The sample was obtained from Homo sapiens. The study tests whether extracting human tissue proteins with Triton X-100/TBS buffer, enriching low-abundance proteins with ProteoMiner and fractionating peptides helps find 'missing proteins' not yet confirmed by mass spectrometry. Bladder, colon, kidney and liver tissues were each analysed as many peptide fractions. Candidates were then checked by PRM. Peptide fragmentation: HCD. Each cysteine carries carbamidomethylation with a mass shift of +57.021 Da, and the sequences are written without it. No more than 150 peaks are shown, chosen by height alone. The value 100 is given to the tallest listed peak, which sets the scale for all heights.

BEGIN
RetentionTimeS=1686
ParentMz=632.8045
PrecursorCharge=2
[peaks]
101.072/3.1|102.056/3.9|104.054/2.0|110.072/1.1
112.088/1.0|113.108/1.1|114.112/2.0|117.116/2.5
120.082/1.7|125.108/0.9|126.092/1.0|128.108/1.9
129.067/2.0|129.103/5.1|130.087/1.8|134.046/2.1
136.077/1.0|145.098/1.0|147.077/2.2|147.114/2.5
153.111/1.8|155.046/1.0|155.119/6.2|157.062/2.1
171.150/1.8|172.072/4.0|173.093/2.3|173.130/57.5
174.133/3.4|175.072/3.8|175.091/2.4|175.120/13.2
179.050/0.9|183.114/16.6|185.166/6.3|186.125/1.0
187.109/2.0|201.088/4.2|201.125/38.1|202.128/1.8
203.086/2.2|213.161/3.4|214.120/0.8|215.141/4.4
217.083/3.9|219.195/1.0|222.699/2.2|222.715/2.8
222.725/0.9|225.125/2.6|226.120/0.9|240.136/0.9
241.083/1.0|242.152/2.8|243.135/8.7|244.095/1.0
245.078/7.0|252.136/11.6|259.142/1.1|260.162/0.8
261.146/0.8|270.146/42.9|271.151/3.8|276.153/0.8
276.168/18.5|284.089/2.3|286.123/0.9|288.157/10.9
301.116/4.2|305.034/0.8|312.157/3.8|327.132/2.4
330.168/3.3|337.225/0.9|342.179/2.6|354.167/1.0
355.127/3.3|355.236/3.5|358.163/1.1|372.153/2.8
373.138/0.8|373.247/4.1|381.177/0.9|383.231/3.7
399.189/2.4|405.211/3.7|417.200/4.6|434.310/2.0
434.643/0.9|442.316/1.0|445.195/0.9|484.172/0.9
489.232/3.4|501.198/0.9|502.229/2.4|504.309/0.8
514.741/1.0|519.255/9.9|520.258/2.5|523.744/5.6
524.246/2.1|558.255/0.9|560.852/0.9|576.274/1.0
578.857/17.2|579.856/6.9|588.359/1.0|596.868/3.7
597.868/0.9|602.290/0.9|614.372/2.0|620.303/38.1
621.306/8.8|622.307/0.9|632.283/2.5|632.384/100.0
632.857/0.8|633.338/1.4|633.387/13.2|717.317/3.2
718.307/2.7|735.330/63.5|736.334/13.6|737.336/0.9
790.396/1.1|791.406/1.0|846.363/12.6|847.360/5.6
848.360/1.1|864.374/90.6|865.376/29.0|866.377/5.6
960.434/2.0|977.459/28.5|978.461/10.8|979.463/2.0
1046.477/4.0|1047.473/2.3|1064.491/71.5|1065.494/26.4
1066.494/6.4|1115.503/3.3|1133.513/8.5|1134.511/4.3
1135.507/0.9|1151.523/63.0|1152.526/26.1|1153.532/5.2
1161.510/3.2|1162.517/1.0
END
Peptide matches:
1. ISSLEDTNETR [very strong, 99%]
Chemical formula: C50H85N15O23 | Monoisotopic mass: 1263.5943 Da | Intensity explained: 74% | Bond coverage: 10 of 10 | Source protein: C-myc promoter-binding protein (DENND4A, Q7Z401) | Protein positions: 992-1002 | Taxon: Homo sapiens | Precursor neutral mass: 1263.594 Da | Residues whose order the peaks leave open: none
Peak labels: 175.120 y1, 276.168 y2, 405.211 y3, 519.255 y4, 620.303 y5, 735.330 y6, 864.374 y7, 977.459 y8, 489.232 y8^2, 1064.491 y9, 1151.523 y10, 201.125 b2, 288.157 b3, 259.142 y2-NH3, 502.229 y4-NH3, 602.290 y5-H2O, 717.317 y6-H2O, 718.307 y6-NH3, 846.363 y7-H2O, 960.434 y8-NH3, 1046.477 y9-H2O, 523.744 y9-H2O^2, 1133.513 y10-H2O, 183.114 b2-H2O, 270.146 b3-H2O, 383.231 b4-H2O, 173.130 a2, 260.162 a3, 147.077 internal SS-CO, 157.062 internal SS-H2O, 175.072 internal SS, 215.141 internal LE-CO, 217.083 internal DT, 225.125 internal LE-H2O, 243.135 internal LE, 244.095 internal NE, 245.078 internal ED, 312.157 internal SLE-H2O, 330.168 internal SLE, 358.163 internal LED, 417.200 internal SSLE, 445.195 internal SLED, 102.056 imm(E), 112.088 imm(R-NH3), 174.133 a2+i, 202.128 b2+i, 271.151 b3-H2O+i, 520.258 y4+i, 524.246 y9-H2O^2+i, 621.306 y5+i, 622.307 y5+2i, 736.334 y6+i, 737.336 y6+2i, 847.360 y7-H2O+i, 848.360 y7-H2O+2i, 865.376 y7+i, 866.377 y7+2i, 978.461 y8+i, 979.463 y8+2i, 1047.473 y9-H2O+i, 1065.494 y9+i, 1066.494 y9+2i, 1134.511 y10-H2O+i, 1135.507 y10-H2O+2i, 1152.526 y10+i, 1153.532 y10+2i